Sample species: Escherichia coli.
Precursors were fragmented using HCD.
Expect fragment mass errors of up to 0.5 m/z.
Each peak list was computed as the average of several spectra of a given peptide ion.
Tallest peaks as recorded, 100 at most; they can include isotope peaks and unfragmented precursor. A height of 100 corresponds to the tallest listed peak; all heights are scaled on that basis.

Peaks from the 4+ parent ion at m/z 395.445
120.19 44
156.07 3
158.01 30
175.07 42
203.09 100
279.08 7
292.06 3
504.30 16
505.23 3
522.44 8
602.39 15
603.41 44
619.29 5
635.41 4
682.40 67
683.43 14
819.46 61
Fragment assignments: y1 = 175.07; y6 = 682.40; y7 = 819.46; y9^2+ = 522.44; b2 = 279.08; imm(F) = 120.19; y6 13C = 683.43
Shortlist:
  FMAADSHHSIVHAR (probable)
Elemental formula: C68H103N23O19S; Monoisotopic mass: 1577.7521 Da; Explained intensity: 52%; Cleavages seen: 5 of 13; Organism: Escherichia coli; Stretches of unproven order: F1-M2, A3-D5, S6-H7, S9-A13